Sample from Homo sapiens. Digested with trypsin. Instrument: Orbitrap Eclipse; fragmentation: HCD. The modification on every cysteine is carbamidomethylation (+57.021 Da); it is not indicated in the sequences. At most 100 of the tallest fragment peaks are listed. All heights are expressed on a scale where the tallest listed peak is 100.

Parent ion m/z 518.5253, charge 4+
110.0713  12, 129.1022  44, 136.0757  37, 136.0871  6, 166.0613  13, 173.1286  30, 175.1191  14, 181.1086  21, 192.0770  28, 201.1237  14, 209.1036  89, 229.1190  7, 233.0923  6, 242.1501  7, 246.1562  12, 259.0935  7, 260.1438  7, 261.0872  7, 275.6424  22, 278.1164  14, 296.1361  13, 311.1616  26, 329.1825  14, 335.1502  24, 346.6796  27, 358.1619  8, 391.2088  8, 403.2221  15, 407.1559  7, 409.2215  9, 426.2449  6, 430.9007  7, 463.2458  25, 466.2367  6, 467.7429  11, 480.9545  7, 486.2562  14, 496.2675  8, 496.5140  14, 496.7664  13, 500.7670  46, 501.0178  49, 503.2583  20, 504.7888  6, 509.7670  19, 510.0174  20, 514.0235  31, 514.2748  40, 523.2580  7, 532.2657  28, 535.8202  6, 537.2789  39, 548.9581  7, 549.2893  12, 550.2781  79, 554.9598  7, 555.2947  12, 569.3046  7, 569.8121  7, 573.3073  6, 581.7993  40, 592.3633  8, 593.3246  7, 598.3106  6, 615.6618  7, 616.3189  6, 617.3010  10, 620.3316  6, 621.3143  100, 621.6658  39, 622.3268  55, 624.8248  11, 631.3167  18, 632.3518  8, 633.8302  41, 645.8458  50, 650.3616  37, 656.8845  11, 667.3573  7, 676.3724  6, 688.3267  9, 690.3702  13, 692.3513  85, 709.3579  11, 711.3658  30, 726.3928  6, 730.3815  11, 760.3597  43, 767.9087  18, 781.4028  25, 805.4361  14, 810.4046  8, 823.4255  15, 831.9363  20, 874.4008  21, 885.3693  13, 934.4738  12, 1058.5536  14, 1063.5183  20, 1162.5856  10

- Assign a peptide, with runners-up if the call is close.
  AHSIQIMKVEEIAASKCR (firm, 99%)

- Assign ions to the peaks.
  110.0713 is immonium H, 173.1286 is int SI-CO, 175.1191 is y(1)+, 181.1086 is a(2)+, 201.1237 is int SI, 209.1036 is b(2)+, 229.1190 is int VE, 242.1501 is int IQ, 259.0935 is int EE, 260.1438 is int MK, 275.6424 is y(4)++, 296.1361 is b(3)+, 311.1616 is y(5)++, 329.1825 is int SIQ, 335.1502 is y(2)+, 346.6796 is y(6)++, 358.1619 is int VEE, 391.2088 is b(7)++, 403.2221 is y(7)++, 409.2215 is b(4)+, 430.9007 is y(11)+++, 463.2458 is y(3)+, 467.7429 is y(8)++, 486.2562 is int KVEE, 500.7670 is y(17)++++, 501.0178 is y(17)++++ 13C, 504.7888 is b(9)++, 514.0235 is precursor-H2O++++, 514.2748 is precursor-NH3++++, 523.2580 is y(9)-H2O++, 532.2657 is y(9)++, 537.2789 is b(5)+, 550.2781 is y(4)+, 554.9598 is y(14)+++, 555.2947 is y(14)+++ 13C, 569.3046 is b(10)++, 581.7993 is y(10)++, 621.3143 is y(5)+, 621.6658 is y(16)+++, 624.8248 is b(11)-H2O++, 632.3518 is b(6)-H2O+, 633.8302 is b(11)++, 645.8458 is y(11)++, 650.3616 is b(6)+, 667.3573 is y(17)+++, 690.3702 is b(12)++, 692.3513 is y(6)+, 711.3658 is y(12)++, 767.9087 is y(13)++, 781.4028 is b(7)+, 805.4361 is y(7)+, 823.4255 is y(14)-NH3++, 831.9363 is y(14)++, 934.4738 is y(8)+, 1063.5183 is y(9)+, 1162.5856 is y(10)+